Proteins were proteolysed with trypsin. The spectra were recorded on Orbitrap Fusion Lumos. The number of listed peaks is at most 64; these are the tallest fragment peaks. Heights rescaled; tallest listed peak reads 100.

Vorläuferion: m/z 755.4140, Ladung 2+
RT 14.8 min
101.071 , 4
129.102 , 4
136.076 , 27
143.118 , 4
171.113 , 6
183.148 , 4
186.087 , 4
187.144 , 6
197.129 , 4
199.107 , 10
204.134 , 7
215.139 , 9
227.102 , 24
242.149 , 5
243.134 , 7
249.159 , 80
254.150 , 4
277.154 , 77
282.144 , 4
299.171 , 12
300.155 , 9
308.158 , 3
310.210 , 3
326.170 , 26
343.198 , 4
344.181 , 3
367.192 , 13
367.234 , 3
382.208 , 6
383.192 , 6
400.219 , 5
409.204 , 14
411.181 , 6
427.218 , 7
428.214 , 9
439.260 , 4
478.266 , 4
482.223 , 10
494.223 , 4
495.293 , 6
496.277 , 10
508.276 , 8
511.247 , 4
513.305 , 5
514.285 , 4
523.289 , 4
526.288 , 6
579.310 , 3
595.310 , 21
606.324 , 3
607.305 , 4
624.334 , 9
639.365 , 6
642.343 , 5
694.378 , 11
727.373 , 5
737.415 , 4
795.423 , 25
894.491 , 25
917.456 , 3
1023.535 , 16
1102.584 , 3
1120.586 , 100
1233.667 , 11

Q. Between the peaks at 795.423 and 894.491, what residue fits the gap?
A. The spacing of 99.068 matches valine (V), whose residue mass is 99.068.

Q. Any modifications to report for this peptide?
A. No, none.

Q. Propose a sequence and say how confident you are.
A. {"YLLPEVTVLDYGK": "99%"}

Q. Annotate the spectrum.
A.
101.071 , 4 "?"
129.102 , 4 "y1-H2O"
136.076 , 27 "Y immonium"
143.118 , 4 "?"
171.113 , 6 "?"
183.148 , 4 "?"
186.087 , 4 "?"
187.144 , 6 "?"
197.129 , 4 "?"
199.107 , 10 "int(PE-CO)"
204.134 , 7 "y2"
215.139 , 9 "?"
227.102 , 24 "int(PE)"
242.149 , 5 "?"
243.134 , 7 "?"
249.159 , 80 "a2"
254.150 , 4 "?"
277.154 , 77 "b2"
282.144 , 4 "?"
299.171 , 12 "?"
300.155 , 9 "?"
308.158 , 3 "int(PEV-H2O)"
310.210 , 3 "?"
326.170 , 26 "int(PEV)"
343.198 , 4 "?"
344.181 , 3 "?"
367.192 , 13 "?"
367.234 , 3 "?"
382.208 , 6 "?"
383.192 , 6 "?"
400.219 , 5 "?"
409.204 , 14 "?"
411.181 , 6 "?"
427.218 , 7 "int(PEVT)"
428.214 , 9 "?"
439.260 , 4 "?"
478.266 , 4 "?"
482.223 , 10 "y4"
494.223 , 4 "?"
495.293 , 6 "?"
496.277 , 10 "?"
508.276 , 8 "?"
511.247 , 4 "?"
513.305 , 5 "?"
514.285 , 4 "?"
523.289 , 4 "?"
526.288 , 6 "int(PEVTV)"
579.310 , 3 "?"
595.310 , 21 "y5"
606.324 , 3 "?"
607.305 , 4 "?"
624.334 , 9 "?"
639.365 , 6 "int(PEVTVL)"
642.343 , 5 "?"
694.378 , 11 "y6"
727.373 , 5 "?"
737.415 , 4 "?"
795.423 , 25 "y7"
894.491 , 25 "y8"
917.456 , 3 "?"
1023.535 , 16 "y9"
1102.584 , 3 "y10-H2O"
1120.586 , 100 "y10"
1233.667 , 11 "y11"

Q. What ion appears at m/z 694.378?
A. It is y6 at m/z 694.378: the last 6 residues (VLDYGK), charge 1+.

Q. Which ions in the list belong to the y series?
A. y2, y4, y5, y6, y7, y8, y9, y10 and y11.

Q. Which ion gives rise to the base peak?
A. mz=1120.586; ion=y10; description=the last 10 residues (PEVTVLDYGK), charge 1+

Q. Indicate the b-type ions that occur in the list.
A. b2.